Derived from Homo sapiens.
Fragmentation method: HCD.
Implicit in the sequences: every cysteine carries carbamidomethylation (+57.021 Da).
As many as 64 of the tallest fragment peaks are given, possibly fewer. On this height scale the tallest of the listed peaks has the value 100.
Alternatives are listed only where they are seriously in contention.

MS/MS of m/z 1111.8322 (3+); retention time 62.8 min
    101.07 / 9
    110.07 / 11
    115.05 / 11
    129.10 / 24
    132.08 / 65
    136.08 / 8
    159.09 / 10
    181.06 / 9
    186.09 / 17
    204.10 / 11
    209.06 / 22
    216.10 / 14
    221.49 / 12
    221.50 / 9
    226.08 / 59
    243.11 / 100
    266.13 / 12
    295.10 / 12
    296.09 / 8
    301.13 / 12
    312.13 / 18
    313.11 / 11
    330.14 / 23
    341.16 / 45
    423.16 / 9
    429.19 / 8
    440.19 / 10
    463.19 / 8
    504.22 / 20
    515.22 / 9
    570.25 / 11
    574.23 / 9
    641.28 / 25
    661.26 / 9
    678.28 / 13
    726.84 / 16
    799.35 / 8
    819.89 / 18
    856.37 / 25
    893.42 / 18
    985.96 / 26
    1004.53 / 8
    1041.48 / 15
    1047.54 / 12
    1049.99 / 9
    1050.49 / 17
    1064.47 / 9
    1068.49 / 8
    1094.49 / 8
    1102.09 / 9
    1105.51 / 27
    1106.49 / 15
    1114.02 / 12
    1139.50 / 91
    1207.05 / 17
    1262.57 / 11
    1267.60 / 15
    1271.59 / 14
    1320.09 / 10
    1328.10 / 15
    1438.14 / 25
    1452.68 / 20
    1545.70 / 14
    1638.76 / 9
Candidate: NQSQGYNQWQQGQFWGQKPWSQHYHQG with an M+1 precursor [probable]
PTMs: none
Chemical formula: C150H198N46O43
Cleavages seen: 19 of 26
Protein: Heterogeneous nuclear ribonucleoprotein U (HNRNPU, Q00839)
Protein positions: 797-823
Organism: Homo sapiens
Neutral mass: 3332.475 Da (M+1 peak)
Order not shown by the fragments: N1-Q2, N7-Q8, G12-Q13, G16-Q17, P19-W20, S21-Q22, Q26-G27
Peak assignments: 101.07 imm. Q | 110.07 imm. H | 136.08 imm. Y | 159.09 imm. W | 186.09 y2-18 | 204.10 y2 | 216.10 int QS | 226.08 b2-17 | 243.11 b2 | 266.13 int QH | 301.13 int HY | 312.13 b3-18 | 313.11 b3-17 | 330.14 b3 | 341.16 y3 | 429.19 int NQW | 440.19 b4-18 | 463.19 int QGYN | 504.22 y4 | 515.22 b5 | 570.25 y9^2 | 641.28 y5 | 661.26 b6-17 | 678.28 b6 | 726.84 y12^2 | 799.35 int PWSQHY | 819.89 y13^2 | 856.37 y7 | 893.42 y14^2 | 985.96 y16^2 | 1041.48 y17-17^2 | 1049.99 y17^2 | 1050.49 y17^2 iso1 | 1105.51 precursor-18^3 | 1114.02 y18^2 | 1139.50 y9 | 1207.05 y19^2 | 1262.57 y20-17^2 | 1267.60 y10 | 1328.10 y21^2 | 1438.14 y23^2 | 1452.68 y12 | 1545.70 y25^2 | 1638.76 y13